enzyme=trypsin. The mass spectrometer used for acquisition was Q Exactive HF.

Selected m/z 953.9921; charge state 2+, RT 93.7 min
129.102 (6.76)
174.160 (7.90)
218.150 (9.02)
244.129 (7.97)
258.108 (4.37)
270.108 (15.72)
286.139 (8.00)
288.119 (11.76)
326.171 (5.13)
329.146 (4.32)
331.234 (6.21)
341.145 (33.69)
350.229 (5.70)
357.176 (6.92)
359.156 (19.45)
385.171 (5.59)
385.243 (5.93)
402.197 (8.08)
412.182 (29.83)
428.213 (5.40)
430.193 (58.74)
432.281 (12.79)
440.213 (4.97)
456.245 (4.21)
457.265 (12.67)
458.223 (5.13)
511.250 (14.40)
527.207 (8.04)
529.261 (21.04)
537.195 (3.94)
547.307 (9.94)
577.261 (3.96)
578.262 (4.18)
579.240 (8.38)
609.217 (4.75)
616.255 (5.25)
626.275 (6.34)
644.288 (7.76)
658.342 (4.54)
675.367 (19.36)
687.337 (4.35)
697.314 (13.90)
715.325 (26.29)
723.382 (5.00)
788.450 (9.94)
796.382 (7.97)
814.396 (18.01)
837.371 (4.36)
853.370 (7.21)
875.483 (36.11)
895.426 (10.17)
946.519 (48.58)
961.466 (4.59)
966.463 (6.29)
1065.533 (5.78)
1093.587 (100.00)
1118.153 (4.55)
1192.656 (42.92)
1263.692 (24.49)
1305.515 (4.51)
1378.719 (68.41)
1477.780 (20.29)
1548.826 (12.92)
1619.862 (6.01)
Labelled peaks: 129.10 y1-H2O | 218.15 y2 | 244.13 int ATA | 270.11 b3-H2O | 286.14 int AVD | 288.12 b3 | 331.23 y3 | 341.15 b4-H2O | 357.18 int IQD | 359.16 b4 | 402.20 a5 | 412.18 b5-H2O | 430.19 b5 | 432.28 y4 | 458.22 int IQDT | 511.25 b6-H2O | 529.26 b6 | 547.31 y5 | 626.28 b7-H2O | 644.29 b7 | 658.34 y6-NH3 | 675.37 y6 | 697.31 b8-H2O | 715.33 b8 | 788.45 y7 | 796.38 b9-H2O | 814.40 b9 | 875.48 y8 | 946.52 y9 | 961.47 b10 | 1093.59 y10 | 1192.66 y11 | 1263.69 y12 | 1378.72 y13 | 1477.78 y14 | 1548.83 y15 | 1619.86 y16
Interpretation: DATAAVDAVFASIQDTLAK
How sure: near certain, 99%
Calculated monoisotopic mass: 1905.9684 Da | Precursor mass error: +0.7 ppm | Backbone bonds with an ion: 15 of 18 | Protein: DNA-binding protein HU (JH395_07365, A0A0G9FB10) | Measured neutral mass: 1905.970 Da | Residues the ladder does not order: D1-T3, A18-K19